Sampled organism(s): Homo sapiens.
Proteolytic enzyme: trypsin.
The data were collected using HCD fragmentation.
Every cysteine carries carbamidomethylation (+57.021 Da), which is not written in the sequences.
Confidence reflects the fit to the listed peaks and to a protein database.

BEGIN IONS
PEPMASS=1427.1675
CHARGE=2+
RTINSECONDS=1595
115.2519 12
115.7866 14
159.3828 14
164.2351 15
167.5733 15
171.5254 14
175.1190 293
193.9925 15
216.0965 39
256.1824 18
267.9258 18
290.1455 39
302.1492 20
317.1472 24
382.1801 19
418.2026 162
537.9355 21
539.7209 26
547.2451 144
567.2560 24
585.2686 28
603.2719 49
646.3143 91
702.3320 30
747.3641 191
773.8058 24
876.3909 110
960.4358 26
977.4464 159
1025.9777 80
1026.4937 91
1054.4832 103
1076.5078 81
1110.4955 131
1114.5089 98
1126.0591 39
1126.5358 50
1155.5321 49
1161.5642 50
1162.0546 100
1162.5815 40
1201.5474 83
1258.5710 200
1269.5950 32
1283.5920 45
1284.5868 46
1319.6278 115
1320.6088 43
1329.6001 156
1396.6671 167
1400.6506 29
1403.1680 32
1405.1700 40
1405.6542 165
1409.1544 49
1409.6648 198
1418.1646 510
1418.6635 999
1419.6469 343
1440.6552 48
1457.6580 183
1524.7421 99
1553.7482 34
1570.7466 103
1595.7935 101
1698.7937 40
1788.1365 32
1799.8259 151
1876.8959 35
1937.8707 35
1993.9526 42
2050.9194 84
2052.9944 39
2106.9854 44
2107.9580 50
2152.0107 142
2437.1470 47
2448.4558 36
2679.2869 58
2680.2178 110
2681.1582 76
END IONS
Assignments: y1 (175.1190); y2 (290.1455); y3 (418.2026); y4 (547.2451); y5 (646.3143); y6 (747.3641); y7 (876.3909); y8 (977.4464); y9 (1114.5089); y10 (1201.5474); y11 (1258.5710); y12 (1329.6001); y13 (1457.6580); y14 (1570.7466); y15 (1698.7937); y16 (1799.8259); y18 (1993.9526); y19 (2050.9194); y19²⁺ (1025.9777); y20 (2152.0107); y20²⁺ (1076.5078); y21²⁺ (1126.0591); y22²⁺ (1161.5642); y25²⁺ (1319.6278); b2 (216.0965); b3 (317.1472); b6 (603.2719); b7 (702.3320); b11 (1054.4832); b12 (1155.5321); b13 (1283.5920); b14 (1396.6671); b15 (1524.7421); b16 (1595.7935); b19 (1876.8959); b21 (2106.9854); y8-NH3 (960.4358); y13-NH3 (1440.6552); y14-NH3 (1553.7482); b6-H2O (585.2686); a11 (1026.4937); parent-H2O²⁺ (1418.1646); parent-NH3²⁺ (1418.6635); b13 13C (1284.5868)
Interpretation: SQTSQAVTGGHTQIQAGSHTETVEQDR (near certain, 99%)
Formula: C114H185N39O47 | Calculated monoisotopic mass: 2852.3285 Da | Precursor error: -2.8 ppm | Matched intensity: 73% | From protein: Cornulin (CRNN, Q9UBG3) | Position in protein: 336-362 | Neutral mass: 2852.320 Da